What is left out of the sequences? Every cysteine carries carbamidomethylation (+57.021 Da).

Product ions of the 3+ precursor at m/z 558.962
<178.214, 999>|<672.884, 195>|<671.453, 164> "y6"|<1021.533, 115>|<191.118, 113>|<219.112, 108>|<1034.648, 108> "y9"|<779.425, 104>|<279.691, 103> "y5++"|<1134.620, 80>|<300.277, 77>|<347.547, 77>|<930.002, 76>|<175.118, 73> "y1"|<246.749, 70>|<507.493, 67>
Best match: M[Oxidation]SFCVYSILGVVKR
Match confidence: 90%
Also possible: n/a
Modifications: oxidation on M1
Formula: C75H123N19O20S2
Calculated mass: 1673.8633 Da
Matched intensity: 18%
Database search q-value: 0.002
Protein match: Exportin-5 (XPO5, Q9HAV4)
Location: 721-734
Measured neutral mass: 1673.864 Da
Order taken from the database: M1-V5, Y6-I8, G10-K13

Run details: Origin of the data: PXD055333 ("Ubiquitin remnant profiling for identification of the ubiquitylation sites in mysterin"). The sample is from Homo sapiens. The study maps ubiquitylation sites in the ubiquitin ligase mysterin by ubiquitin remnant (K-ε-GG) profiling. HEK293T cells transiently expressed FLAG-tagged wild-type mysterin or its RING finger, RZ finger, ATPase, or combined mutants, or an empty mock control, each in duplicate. Experimental condition: strain: HEK293T; material: cells; genotype: mysterin RING finger and RZ finger mutant (H4014N/H4509A) overexpression; extract: K-ε-GG ubiquitin remnant peptide enrichment. enzyme=trypsin. The spectra come from Orbitrap Fusion Lumos, and fragmentation was by HCD.